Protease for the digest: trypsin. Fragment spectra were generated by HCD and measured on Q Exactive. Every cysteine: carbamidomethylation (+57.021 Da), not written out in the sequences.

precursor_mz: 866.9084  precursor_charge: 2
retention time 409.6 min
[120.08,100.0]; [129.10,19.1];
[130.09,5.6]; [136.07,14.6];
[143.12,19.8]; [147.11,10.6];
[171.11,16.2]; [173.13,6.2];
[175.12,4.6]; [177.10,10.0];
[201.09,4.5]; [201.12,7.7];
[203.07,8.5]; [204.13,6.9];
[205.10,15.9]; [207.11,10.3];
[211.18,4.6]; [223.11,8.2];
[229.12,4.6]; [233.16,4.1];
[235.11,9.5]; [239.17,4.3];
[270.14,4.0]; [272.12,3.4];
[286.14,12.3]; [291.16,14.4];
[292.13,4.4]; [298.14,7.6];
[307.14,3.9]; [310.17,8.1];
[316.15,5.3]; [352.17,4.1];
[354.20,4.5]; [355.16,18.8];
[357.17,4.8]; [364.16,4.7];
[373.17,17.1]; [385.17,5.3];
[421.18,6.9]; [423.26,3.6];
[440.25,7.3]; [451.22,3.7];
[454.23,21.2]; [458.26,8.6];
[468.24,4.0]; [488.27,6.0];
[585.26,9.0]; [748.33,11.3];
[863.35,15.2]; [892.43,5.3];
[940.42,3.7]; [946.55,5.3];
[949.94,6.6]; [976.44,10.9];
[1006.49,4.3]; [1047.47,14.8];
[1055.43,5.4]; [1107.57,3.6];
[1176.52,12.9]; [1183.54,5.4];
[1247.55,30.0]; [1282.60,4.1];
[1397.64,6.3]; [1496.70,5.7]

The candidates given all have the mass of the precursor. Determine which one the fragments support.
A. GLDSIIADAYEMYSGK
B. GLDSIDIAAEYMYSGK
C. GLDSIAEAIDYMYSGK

The answer is C.

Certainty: confident
Matched peaks:
129.10 y1-H2O
130.09 y1-NH3
136.07 immonium Y
143.12 a2
147.11 y1
171.11 b2
173.13 int. SI-CO
201.09 int. AE
201.12 int. SI
203.07 int. DS
204.13 y2
229.12 int. LD
272.12 int. AEA
286.14 b3
291.16 y3
298.14 int. LDS-H2O
316.15 int. LDS
355.16 b4-H2O
373.17 b4
454.23 y4
468.24 b5-H2O
585.26 y5
748.33 y6
863.35 y7
976.44 y8
1047.47 y9
1176.52 y10
1247.55 y11
Likely also present: FGFSFLDSSIVDVKDNQCDLYK (3+, m/z 866.41): b2 205.10, y2 310.17, b3 352.17, y3 423.26, y7 940.42, y9 1183.54, y10 1282.60, y12 1496.70